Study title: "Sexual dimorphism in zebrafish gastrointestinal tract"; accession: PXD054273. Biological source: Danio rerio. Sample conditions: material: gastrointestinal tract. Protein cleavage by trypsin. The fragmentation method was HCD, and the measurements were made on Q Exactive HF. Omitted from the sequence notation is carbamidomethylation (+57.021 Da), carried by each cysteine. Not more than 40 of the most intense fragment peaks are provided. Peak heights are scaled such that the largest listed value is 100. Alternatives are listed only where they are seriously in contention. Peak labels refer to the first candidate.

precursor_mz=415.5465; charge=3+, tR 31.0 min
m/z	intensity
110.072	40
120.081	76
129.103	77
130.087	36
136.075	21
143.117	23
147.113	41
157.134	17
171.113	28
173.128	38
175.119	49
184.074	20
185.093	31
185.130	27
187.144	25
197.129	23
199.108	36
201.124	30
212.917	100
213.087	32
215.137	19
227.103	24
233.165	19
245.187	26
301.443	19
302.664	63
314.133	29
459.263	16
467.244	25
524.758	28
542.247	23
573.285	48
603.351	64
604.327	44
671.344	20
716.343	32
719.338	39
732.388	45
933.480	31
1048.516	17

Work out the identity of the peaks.
147.113: y1, 604.327: y4, 302.664: y4^2+, 933.480: y7, 467.244: y7^2+, 1048.516: y8, 524.758: y8^2+, 573.285: y9^2+, 197.129: b2, 129.103: y1-H2O, 130.087: y1-NH3, 314.133: int PDT, 542.247: int PDTLD

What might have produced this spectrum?
VPDTLDWRDK
Match probability: 0.99

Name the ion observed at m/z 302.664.
m/z 302.664 is y4^2+: the last 4 residues (WRDK), charge 2+.